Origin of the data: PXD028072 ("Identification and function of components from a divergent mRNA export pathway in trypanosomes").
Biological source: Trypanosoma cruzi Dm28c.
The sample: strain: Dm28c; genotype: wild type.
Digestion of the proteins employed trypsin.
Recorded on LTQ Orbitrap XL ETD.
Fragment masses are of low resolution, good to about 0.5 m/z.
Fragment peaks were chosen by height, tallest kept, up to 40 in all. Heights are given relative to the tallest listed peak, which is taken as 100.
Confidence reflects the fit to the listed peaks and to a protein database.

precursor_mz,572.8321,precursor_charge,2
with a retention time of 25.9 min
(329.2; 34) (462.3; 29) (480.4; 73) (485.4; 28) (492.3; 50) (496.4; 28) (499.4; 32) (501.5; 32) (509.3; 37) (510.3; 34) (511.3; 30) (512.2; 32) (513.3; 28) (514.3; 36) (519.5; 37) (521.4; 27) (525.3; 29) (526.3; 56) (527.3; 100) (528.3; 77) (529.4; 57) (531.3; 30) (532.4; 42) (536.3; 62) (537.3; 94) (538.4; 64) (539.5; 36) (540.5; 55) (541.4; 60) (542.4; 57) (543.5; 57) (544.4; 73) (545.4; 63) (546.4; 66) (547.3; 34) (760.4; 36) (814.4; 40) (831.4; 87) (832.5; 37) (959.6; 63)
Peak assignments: y6 = 760.4, y7 +A = 831.4, y8 +K = 959.6, y8^2+ = 480.4, y9^2+ +K = 544.4, b5 = 514.3, y4-NH3 = 485.4, b5-H2O = 496.4, y7 13C = 832.5
Best hit: GKKAEELLEK
Estimated confidence: 0.99
Alternatives: none
Chemical formula: C50H89N13O17; Monoisotopic mass: 1143.6499 Da; Explained intensity: 24%; Cleavages seen: 5 of 9; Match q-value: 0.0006; Source protein: Large ribosomal subunit protein uL5 (C3747_124g69, A0A2V2V804); Organism: Trypanosoma cruzi; Precursor neutral mass: 1143.650 Da; Residues the ladder does not order: E6-K10